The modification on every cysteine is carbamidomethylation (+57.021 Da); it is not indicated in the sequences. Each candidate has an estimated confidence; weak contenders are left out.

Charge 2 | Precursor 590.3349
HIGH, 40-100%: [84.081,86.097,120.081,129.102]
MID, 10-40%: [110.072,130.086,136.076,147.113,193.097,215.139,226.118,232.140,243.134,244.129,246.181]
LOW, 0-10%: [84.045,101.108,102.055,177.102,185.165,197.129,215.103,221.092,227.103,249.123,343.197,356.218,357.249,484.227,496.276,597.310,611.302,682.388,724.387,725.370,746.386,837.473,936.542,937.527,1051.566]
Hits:
1. KDVIIDSYVK | 99%
Mods: none | Calculated monoisotopic mass: 1178.6547 Da | Error: +0.5 ppm | Matched intensity: 62% | Bond coverage: 8 of 9 | Protein: Protein HflC (hflC, B6EMQ4) | Species: Aliivibrio salmonicida | Measured neutral mass: 1178.655 Da
Peak labels:
- y1, 147.113
- y2, 246.181
- y4, 496.276
- y5, 611.302
- y6, 724.387
- y7, 837.473
- y8, 936.542
- y9, 1051.566
- b2, 244.129
- b3, 343.197
- y1-H2O, 129.102
- y1-NH3, 130.086
- b2-H2O, 226.118
- b2-NH3, 227.103
- a1, 101.108
- immonium K-NH3, 84.081
- immonium L/I, 86.097
- immonium Y, 136.076

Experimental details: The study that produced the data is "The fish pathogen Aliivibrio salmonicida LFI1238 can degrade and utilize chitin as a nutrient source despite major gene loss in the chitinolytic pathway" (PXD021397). The sample is from Aliivibrio salmonicida LFI1238. Experimental condition: strain: LFI1238; medium: minimal medium with 1% beta-chitin as sole carbon source; time: mid-exponential phase. Proteins were proteolysed with trypsin. Instrument and fragmentation method: Q Exactive, HCD.